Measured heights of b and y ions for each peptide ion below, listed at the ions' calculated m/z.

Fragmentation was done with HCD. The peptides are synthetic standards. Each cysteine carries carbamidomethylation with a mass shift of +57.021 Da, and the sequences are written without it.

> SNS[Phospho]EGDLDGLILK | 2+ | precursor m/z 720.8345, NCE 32
<pre>
[147.113,41] [y1]
[202.082,15] [b2]
[260.197,50] [y2]
[369.081,6] [b3]
[373.281,28] [y3]
[486.365,5] [y4]
[543.386,42] [y5]
[658.413,37] [y6]
[771.497,33] [y7]
[886.524,20] [y8]
[943.546,100] [y9]
[1072.589,42] [y10]
</pre>

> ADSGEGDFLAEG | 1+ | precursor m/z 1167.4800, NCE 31
<pre>
[187.071,46] [b2]
[274.103,61] [b3]
[276.119,25] [y3]
[331.125,27] [b4]
[460.167,48] [b5]
[517.189,17] [b6]
[632.216,81] [b7]
[779.284,100] [b8]
[892.368,43] [b9]
[963.405,29] [b10]
</pre>

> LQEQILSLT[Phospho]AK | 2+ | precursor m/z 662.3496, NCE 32
<pre>
[147.113,10] [y1]
[242.150,100] [b2]
[371.193,30] [b3]
[399.164,8] [y3]
[499.251,19] [b4]
[512.248,4] [y4]
[599.280,41] [y5]
[612.335,11] [b5]
[712.364,47] [y6]
[725.419,3] [b6]
[825.448,24] [y7]
[953.507,5] [y8]
[1082.549,40] [y9]
</pre>

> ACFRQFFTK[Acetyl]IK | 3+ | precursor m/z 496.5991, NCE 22
<pre>
[147.113,3] [y1]
[232.075,14] [b2]
[332.155,5] [b5++]
[339.713,1] [y5++]
[405.689,7] [b6++]
[413.247,1] [y6++]
[430.302,3] [y3]
[479.224,4] [b7++]
[531.350,21] [y4]
[555.327,6] [y8++]
[614.800,1] [b9++]
[628.861,100] [y9++]
[663.303,3] [b5]
[678.419,15] [y5]
[708.876,21] [y10++]
[810.372,5] [b6]
[825.487,4] [y6]
</pre>

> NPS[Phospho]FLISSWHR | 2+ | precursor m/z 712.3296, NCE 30
<pre>
[175.119,22] [y1]
[212.103,10] [b2]
[312.178,13] [y2]
[379.101,8] [b3]
[449.748,5] [y7++]
[498.257,8] [y3]
[523.283,15] [y8++]
[526.170,9] [b4]
[585.289,17] [y4]
[639.254,17] [b5]
[672.321,100] [y5]
[752.338,6] [b6]
[785.405,89] [y6]
[898.489,50] [y7]
[1045.558,80] [y8]
[1212.556,11] [y9]
</pre>